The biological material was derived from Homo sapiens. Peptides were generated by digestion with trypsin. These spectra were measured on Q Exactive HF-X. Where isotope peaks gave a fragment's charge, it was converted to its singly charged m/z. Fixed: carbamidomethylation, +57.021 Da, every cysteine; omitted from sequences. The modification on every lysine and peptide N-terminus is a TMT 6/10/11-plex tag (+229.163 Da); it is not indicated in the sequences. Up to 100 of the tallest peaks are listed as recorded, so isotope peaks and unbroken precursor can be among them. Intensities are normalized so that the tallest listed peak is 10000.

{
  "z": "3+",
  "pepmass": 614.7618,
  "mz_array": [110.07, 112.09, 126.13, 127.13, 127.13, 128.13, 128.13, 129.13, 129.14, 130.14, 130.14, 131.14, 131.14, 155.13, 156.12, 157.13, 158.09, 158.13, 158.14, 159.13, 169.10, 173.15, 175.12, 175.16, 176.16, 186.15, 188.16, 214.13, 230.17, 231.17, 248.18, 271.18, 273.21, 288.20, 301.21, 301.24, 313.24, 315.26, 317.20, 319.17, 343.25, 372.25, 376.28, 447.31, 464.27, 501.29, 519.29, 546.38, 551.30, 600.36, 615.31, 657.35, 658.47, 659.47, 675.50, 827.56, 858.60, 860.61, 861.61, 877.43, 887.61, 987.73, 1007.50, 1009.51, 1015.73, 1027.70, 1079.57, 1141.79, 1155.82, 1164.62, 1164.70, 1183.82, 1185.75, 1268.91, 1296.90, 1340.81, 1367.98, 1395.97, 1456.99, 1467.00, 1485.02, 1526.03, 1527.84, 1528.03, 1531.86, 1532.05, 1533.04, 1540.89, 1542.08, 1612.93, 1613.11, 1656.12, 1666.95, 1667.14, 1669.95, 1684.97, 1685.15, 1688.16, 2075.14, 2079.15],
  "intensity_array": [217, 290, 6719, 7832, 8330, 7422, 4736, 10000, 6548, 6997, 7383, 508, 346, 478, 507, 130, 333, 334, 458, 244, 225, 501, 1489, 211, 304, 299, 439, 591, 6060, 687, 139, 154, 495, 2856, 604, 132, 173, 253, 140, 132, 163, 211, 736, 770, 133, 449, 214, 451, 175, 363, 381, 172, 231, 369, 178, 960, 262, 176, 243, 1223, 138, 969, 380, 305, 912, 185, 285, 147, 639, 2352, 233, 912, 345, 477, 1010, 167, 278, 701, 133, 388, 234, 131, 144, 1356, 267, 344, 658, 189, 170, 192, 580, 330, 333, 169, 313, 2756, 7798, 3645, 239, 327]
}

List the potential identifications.
AKKPALVAK, high, 99%

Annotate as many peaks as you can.
reporter at 129.13, reporter at 127.13, reporter at 127.13, reporter at 128.13, reporter at 130.14, reporter at 130.14, reporter at 126.13, reporter at 129.14, tag ion at 230.17, reporter at 128.13, b6 at 1296.90, a3 at 987.73, y6 at 827.56, b3 at 1015.73, b5 at 1183.82, y2 at 447.31, y1 at 376.28, b7 at 1395.97, tag ion iso1 at 231.17, a5 at 1155.82, b1 at 301.21, reporter at 131.14, a1 at 273.21, a6 at 1268.91, y3 at 546.38, b8 at 1467.00, y4 at 659.47, reporter at 131.14, a7 at 1367.98, b2 at 658.47, y8 at 1542.08